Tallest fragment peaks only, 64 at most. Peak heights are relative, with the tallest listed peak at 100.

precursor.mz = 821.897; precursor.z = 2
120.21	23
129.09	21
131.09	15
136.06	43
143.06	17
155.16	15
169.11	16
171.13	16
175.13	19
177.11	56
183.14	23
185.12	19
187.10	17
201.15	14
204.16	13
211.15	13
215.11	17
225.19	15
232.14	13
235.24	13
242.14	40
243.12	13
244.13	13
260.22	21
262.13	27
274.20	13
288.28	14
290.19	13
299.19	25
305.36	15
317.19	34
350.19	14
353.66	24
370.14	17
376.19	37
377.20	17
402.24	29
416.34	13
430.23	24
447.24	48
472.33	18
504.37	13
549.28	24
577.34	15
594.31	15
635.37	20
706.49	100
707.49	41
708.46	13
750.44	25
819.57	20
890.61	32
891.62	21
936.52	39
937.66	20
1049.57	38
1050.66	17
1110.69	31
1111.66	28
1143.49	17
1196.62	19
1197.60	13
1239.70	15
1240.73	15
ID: [Carbamidomethyl]-FGNAFLWDSGSTVGK
Posterior probability: 0.65
Not ruled out: none
Peaks accounted for:
177.11,a1
447.24,b4
936.52,y9
1049.57,y10
376.19,b3
262.13,b2
750.44,y8
430.23,b4-17
120.21,F immonium
129.09,y1-18
635.37,y7
937.66,y9 M+1
1196.62,y11
187.10,y2-17
1050.66,y10 M+1
577.34,b5-17
594.31,b5
1239.70,b11
1240.73,b11 M+1
1197.60,y11 M+1
244.13,b2-18
204.16,y2

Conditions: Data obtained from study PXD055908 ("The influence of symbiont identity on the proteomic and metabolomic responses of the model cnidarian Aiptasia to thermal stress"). The sample originates from Exaiptasia diaphana. The sample: material: host tissue fraction (symbionts removed). The protease here was trypsin. Peptides were fragmented with HCD and the spectra were recorded on Orbitrap Fusion Lumos. Low-resolution MS/MS; allow 0.5 m/z on fragment masses.